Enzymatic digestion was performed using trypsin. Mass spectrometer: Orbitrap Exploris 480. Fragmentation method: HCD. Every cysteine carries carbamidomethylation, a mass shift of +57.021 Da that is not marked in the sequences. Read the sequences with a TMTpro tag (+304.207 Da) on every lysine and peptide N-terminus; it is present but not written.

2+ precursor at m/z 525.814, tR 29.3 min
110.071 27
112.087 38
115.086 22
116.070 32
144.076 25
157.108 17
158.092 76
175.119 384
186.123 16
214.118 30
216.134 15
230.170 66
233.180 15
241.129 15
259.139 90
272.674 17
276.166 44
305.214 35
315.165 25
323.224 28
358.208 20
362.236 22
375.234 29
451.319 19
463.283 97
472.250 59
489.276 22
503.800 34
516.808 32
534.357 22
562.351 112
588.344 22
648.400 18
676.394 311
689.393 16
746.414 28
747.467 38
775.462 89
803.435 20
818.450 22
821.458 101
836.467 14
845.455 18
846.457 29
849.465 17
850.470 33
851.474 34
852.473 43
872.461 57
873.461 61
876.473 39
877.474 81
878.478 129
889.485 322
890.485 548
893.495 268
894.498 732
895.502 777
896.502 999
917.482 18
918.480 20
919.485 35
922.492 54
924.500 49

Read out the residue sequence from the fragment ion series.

The precursor at m/z 525.814 with charge 2+ has a neutral mass of 1049.613 Da.

In the y series, reading runs from the C-terminus and begins at water plus a proton (19.018):
y1 175.119: +156.101 = R
y2 276.166: +101.047 = T
y3 375.234: +99.068 = V
y4 489.276: +114.042 = N
y5 588.344: +99.068 = V
y6 689.393: +101.049 = T
Final y -> MH+: 361.23 = G with the terminal +304.21

Series: b; read from: N-terminus; start: a proton (1.007):
b1 362.236: +361.229 = G with the terminal +304.21
b2 463.283: +101.047 = T
b3 562.351: +99.068 = V
b4 676.394: +114.043 = N
b5 775.462: +99.068 = V
The gap from the last b ion to the whole peptide (MH+, less water) is 257.15, which corresponds to possibly R + T

Peptide matched to the spectrum: GTVNVTR, computed mass 1049.615 Da.

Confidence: high
Ion assignments: 112.09 immonium R-NH3 | 157.11 y1-H2O | 158.09 y1-NH3 | 175.12 y1 | 259.14 y2-NH3 | 276.17 y2 | 305.21 tag ion | 315.17 internal TVN | 358.21 y3-NH3 | 362.24 b1 | 375.23 y3 | 463.28 b2 | 472.25 y4-NH3 | 489.28 y4 | 516.81 parent-H2O++ | 534.36 a3 | 562.35 b3 | 588.34 y5 | 648.40 a4 | 676.39 b4 | 689.39 y6 | 747.47 a5 | 775.46 b5